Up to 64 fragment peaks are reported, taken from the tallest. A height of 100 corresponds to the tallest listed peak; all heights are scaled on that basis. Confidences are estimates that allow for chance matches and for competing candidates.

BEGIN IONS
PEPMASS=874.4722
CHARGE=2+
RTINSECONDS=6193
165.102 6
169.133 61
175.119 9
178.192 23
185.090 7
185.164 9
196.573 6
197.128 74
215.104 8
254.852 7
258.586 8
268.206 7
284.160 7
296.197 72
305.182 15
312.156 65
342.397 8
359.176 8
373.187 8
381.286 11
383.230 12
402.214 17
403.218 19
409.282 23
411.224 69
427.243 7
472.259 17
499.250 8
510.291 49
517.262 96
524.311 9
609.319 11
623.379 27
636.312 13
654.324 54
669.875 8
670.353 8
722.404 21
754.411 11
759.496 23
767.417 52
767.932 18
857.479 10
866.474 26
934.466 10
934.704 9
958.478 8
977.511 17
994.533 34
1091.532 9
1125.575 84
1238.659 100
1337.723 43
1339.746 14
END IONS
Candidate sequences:
1. VDPVVIMQVIHPDGTK (confidence 0.99)
Mods: none
Formula: C78H130N20O23S
Calculated monoisotopic mass: 1746.9338 Da
Matched intensity: 73%
Protein: NAD-capped RNA hydrolase NUDT12 (NUDT12, Q9BQG2)
Taxon: Homo sapiens
Measured neutral mass: 1746.930 Da
What each peak is: 305.182 = y3, 517.262 = y5, 654.324 = y6, 866.474 = y8, 994.533 = y9, 1125.575 = y10, 1238.659 = y11, 1337.723 = y12, 215.104 = b2, 312.156 = b3, 411.224 = b4, 510.291 = b5, 623.379 = b6, 754.411 = b7, 499.250 = y5-H2O, 636.312 = y6-H2O, 977.511 = y9-NH3, 284.160 = a3, 383.230 = a4, 169.133 = internal PV-CO, 197.128 = internal PV, 296.197 = internal PVV, 359.176 = internal MQV, 409.282 = internal PVVI, 472.259 = internal VIMQ

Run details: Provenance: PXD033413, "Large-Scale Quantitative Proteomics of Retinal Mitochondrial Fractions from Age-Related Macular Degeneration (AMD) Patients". The specimen is from Homo sapiens. Sample details: material: retinal pigment epithelium, organelle-enriched fraction; clinical group: early AMD (Minnesota Grading System stage 2). The digestion used trypsin. Instrument of acquisition: Orbitrap Fusion Lumos.